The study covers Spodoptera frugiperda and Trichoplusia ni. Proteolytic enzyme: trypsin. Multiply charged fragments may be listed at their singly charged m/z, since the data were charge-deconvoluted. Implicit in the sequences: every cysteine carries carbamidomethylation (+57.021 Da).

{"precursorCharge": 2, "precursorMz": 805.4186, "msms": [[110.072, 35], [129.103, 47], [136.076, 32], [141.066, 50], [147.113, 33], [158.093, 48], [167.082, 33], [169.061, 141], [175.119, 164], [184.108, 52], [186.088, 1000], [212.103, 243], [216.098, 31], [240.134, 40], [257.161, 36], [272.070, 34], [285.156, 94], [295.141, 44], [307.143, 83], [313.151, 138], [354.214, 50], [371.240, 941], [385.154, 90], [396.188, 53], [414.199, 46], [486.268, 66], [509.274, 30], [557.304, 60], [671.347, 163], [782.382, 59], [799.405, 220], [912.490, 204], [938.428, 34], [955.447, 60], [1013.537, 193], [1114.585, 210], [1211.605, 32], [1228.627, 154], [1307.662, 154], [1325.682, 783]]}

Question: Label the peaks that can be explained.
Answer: y1 (175.119); y3 (371.240); y4 (486.268); y5 (557.304); y6 (671.347); y7 (799.405); y8 (912.490); y9 (1013.537); y10 (1114.585); y11 (1228.627); y12 (1325.682); b2 (186.088); b3 (285.156); y3-17 (354.214); y7-17 (782.382); y11-17 (1211.605); y12-18 (1307.662); b2-17 (169.061); a2 (158.093); a3 (257.161); internal PN-28 (184.108); internal PN (212.103); internal NT (216.098); internal PNT-18 (295.141); internal PNT (313.151); internal PNTT (414.199)

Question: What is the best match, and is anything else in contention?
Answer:
* ANVPNTTLQNADPVR	99%